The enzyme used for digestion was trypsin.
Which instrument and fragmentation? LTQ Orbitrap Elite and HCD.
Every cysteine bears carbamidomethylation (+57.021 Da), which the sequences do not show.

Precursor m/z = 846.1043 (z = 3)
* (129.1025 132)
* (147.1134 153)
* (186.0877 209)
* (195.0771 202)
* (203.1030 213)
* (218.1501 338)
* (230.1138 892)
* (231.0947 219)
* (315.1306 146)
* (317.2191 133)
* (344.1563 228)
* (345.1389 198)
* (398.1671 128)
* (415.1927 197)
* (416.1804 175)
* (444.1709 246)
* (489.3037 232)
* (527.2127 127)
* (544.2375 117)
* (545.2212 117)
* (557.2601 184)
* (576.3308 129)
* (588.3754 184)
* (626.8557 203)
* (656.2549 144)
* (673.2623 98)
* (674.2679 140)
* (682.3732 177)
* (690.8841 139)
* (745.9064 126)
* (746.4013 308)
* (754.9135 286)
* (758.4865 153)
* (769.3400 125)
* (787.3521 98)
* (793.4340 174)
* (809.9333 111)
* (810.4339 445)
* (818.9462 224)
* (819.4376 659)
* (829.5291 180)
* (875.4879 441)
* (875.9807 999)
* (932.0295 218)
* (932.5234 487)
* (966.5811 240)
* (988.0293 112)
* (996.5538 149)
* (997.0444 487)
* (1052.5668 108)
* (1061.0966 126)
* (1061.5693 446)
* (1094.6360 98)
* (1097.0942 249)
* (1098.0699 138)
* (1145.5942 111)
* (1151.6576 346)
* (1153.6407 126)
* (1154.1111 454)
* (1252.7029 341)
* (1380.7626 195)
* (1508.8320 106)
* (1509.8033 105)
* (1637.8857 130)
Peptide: TQN[+0.9840]AEEIIQQQTGGAHAAVVTAVAK 0.55
Peak labels: 129.1025 = y1-H2O; 147.1134 = y1; 186.0877 = internal-GGA; 218.1501 = y2; 230.1138 = b2; 315.1306 = internal-QN[+0.9840]A; 317.2191 = y3; 344.1563 = internal-QTGG; 345.1389 = b3; 398.1671 = b4-H2O; 415.1927 = internal-QQTG; 416.1804 = b4; 444.1709 = internal-QN[+0.9840]AE; 489.3037 = y5; 527.2127 = b5-H2O; 545.2212 = b5; 576.3308 = y13++; 588.3754 = y6; 626.8557 = y14++; 656.2549 = b6-H2O; 674.2679 = b6; 682.3732 = y15-NH3++; 690.8841 = y15++; 745.9064 = y16-H2O++; 746.4013 = y16-NH3++; 754.9135 = y16++; 758.4865 = y8; 769.3400 = b7-H2O; 787.3521 = b7; 809.9333 = y17-H2O++; 810.4339 = y17-NH3++; 818.9462 = y17++; 829.5291 = y9; 875.4879 = y18++; 932.0295 = y19++; 966.5811 = y10; 988.0293 = y20-NH3++; 996.5538 = y20++; 1052.5668 = y21-NH3++; 1094.6360 = y12; 1145.5942 = y23-NH3++; 1151.6576 = y13; 1154.1111 = y23++; 1252.7029 = y14; 1380.7626 = y15; 1508.8320 = y16